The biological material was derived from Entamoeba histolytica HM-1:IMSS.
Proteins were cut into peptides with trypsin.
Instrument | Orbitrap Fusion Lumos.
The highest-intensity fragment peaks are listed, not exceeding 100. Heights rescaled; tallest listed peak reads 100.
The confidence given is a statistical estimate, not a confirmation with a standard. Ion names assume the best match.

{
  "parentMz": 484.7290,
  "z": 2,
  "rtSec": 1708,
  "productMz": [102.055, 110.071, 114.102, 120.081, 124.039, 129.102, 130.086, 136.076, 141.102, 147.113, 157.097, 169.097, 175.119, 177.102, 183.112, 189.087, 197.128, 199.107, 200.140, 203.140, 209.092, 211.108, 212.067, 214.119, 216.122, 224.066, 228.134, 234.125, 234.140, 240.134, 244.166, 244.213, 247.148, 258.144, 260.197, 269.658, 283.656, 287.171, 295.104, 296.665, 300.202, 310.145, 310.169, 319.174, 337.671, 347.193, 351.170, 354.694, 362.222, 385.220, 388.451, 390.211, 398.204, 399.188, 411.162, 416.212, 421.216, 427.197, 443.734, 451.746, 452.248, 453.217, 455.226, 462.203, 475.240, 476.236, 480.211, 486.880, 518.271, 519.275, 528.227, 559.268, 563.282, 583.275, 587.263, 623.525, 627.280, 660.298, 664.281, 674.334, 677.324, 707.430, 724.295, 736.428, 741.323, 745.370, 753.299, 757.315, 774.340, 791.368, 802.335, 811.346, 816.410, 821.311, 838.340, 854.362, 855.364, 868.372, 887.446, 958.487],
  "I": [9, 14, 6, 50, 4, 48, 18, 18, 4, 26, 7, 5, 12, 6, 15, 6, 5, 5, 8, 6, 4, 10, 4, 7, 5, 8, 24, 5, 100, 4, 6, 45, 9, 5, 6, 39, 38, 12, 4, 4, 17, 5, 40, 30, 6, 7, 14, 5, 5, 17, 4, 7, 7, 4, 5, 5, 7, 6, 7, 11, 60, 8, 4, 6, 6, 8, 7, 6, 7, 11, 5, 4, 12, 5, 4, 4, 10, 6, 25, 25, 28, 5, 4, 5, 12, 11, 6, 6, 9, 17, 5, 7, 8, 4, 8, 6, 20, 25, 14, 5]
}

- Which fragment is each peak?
  y1 +K = 147.113, y3 +GM[Oxidation] = 351.170, y4 +E = 480.211, y5 +F = 627.280, y6 +N = 741.323, y7 +N = 855.364, b2 +LN = 228.134, y1-H2O = 129.102, y1-NH3 = 130.086, y3-CH4SO = 287.171, y4-CH4SO = 416.212, y4-H2O = 462.203, y5-CH4SO = 563.282, y6-CH4SO = 677.324, y6-NH3 = 724.295, y7-CH4SO = 791.368, y7-NH3 = 838.340, b2-NH3 = 211.108, a2 = 200.140, E immonium = 102.055, F immonium = 120.081

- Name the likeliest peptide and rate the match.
  LNNFEGM[Oxidation]K 0.99

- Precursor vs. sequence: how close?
  By calculation the m/z is 484.7289, which means an error of +0.1 ppm.